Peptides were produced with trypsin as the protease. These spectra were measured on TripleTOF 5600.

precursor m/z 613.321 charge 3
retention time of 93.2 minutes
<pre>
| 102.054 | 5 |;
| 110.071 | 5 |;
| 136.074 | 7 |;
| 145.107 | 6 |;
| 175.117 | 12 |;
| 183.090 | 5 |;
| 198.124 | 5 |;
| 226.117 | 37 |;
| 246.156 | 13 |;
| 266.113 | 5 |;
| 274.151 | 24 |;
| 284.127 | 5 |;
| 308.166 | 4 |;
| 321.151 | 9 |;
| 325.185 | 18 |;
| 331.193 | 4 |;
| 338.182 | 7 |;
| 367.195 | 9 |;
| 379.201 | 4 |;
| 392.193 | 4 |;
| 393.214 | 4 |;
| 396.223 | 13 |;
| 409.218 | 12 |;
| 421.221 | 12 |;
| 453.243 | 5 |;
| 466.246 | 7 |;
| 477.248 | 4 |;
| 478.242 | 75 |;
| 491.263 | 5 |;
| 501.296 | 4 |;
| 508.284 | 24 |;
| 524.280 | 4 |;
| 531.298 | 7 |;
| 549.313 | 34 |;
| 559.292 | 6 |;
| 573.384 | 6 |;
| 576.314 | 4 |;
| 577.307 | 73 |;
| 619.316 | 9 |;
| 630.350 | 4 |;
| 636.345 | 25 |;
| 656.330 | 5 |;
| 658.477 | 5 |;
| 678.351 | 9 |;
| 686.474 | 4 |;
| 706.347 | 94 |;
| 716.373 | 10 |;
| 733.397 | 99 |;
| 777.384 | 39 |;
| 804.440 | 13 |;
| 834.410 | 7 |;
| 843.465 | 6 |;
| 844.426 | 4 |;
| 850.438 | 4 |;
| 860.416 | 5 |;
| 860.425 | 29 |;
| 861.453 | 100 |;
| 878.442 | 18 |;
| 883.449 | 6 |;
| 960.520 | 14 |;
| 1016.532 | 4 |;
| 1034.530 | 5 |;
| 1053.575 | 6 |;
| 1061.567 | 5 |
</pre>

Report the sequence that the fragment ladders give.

The neutral mass calculated from the precursor m/z 613.321 and charge 3+ is 1836.941 Da.

y ions in order from the C-terminus, measured from water plus a proton (19.018):
y1 175.117: +156.099 = R
y2 338.182: +163.065 = Y
y3 409.218: +71.036 = A
y4 508.284: +99.066 = V
y5 636.345: +128.061 = Q
y6 733.397: +97.052 = P
y7 804.440: +71.043 = A
y8 861.453: +57.013 = G
y9 960.520: +99.067 = V
y10 1061.567: +101.047 = T
Subtracting the last y ion from MH+: 776.38 = a gap that this step does not resolve

The b ions, taken from the N-terminus, build up from a proton (1.007):
b1 274.151: +273.144 = E with the terminal +144.10
b2 421.221: +147.070 = F
b3 478.242: +57.021 = G
b4 577.307: +99.065 = V
b5 706.347: +129.040 = E
b6 777.384: +71.037 = A
b7 878.442: +101.058 = T
b 1034.530: +156.088 = tentatively R, or G + V, order unknown

Matched peptide: [+144.1021]-EFGVEATVGAPQVAYR. Calculated mass: 1836.949 Da.

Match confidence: very high
Peaks accounted for: 102.054 is imm(E); 136.074 is imm(Y); 145.107 is whole tag; 175.117 is y1; 198.124 is internal PQ-CO; 226.117 is internal PQ; 246.156 is a1; 274.151 is b1; 321.151 is y2-NH3; 325.185 is internal PQV; 338.182 is y2; 392.193 is y3-NH3; 396.223 is internal APQV; 409.218 is y3; 421.221 is b2; 478.242 is b3; 491.263 is y4-NH3; 508.284 is y4; 531.298 is y10++; 549.313 is a4; 559.292 is b4-H2O; 577.307 is b4; 619.316 is y5-NH3; 636.345 is y5; 678.351 is a5; 706.347 is b5; 716.373 is y6-NH3; 733.397 is y6; 777.384 is b6; 804.440 is y7; 844.426 is y8-NH3; 850.438 is a7; 860.425 is b7-H2O; 861.453 is y8; 878.442 is b7; 960.520 is y9; 1016.532 is b9-H2O; 1034.530 is b9; 1061.567 is y10